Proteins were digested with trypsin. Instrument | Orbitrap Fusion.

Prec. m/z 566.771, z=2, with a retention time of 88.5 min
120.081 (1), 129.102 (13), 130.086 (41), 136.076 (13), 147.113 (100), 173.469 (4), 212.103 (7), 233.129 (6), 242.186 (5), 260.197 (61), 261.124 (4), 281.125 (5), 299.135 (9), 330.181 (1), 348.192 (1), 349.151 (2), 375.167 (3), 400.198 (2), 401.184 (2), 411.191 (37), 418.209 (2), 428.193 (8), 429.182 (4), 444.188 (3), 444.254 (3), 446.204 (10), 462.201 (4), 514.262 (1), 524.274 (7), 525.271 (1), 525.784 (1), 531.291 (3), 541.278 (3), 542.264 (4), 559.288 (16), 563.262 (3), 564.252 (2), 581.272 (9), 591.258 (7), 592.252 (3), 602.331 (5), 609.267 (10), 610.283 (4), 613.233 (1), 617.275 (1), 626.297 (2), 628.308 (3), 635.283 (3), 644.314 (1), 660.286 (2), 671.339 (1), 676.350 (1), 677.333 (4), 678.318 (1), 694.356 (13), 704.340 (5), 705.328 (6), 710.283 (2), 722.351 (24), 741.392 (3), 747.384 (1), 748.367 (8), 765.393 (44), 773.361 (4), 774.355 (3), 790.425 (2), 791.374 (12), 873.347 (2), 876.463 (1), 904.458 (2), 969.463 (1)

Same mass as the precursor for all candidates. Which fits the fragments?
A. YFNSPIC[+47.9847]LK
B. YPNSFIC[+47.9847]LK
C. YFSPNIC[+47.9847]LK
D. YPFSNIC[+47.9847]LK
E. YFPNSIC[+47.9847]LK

Select B (YPNSFIC[+47.9847]LK). Count the b and y ions that match: 8 for A, 12 for B, 8 for C, 9 for D and 8 for E.

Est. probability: 90%
Labelled peaks: 120.081 (imm(F)) | 129.102 (y1-H2O) | 130.086 (y1-NH3) | 136.076 (imm(Y)) | 147.113 (y1) | 212.103 (int. PN) | 233.129 (a2) | 242.186 (y2-H2O) | 260.197 (y2) | 261.124 (b2) | 281.125 (int. PNS-H2O) | 299.135 (int. PNS) | 330.181 (int. SFI-H2O) | 348.192 (int. SFI) | 349.151 (int. NSF) | 375.167 (b3) | 411.191 (y3) | 444.188 (b4-H2O) | 446.204 (int. PNSF) | 462.201 (b4) | 524.274 (y4) | 559.288 (int. PNSFI) | 581.272 (a5) | 591.258 (b5-H2O) | 609.267 (b5) | 671.339 (y5) | 694.356 (a6) | 704.340 (b6-H2O) | 705.328 (b6-NH3) | 710.283 (int. PNSFIC[+47.9847]) | 722.351 (b6) | 873.347 (b7) | 969.463 (y8)